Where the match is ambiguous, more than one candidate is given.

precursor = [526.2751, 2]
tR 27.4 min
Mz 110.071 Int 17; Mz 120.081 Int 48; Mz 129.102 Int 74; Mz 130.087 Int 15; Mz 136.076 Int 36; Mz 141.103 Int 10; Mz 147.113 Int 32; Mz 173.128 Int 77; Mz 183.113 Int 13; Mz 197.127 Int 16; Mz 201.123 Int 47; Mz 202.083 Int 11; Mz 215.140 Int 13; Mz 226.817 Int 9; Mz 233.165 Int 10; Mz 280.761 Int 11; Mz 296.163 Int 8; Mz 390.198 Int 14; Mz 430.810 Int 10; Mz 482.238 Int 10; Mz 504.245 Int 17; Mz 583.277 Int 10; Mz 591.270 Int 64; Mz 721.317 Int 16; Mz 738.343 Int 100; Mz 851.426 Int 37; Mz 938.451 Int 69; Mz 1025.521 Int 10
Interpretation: ISIFSNNEK
Posterior probability: 0.99
Competing matches: n/a
PTMs: none
Chemical formula: C46H74N12O16
Mass error: +1.0 ppm
Matched intensity: 79%
Order taken from the database: N7-E8
Identified fragments:
ion	m/z
y6	738.343
a2	173.128
y1-H2O	129.102
y8	938.451
y5	591.270
imm(F)	120.081
b2	201.123
y7	851.426
y1	147.113
y4	504.245
y6-NH3	721.317
y1-NH3	130.087
y3	390.198
b2-H2O	183.113
int. SN	202.083

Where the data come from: Sample conditions: organism: Plasmodium falciparum. enzyme=trypsin. Precursors were fragmented using HCD.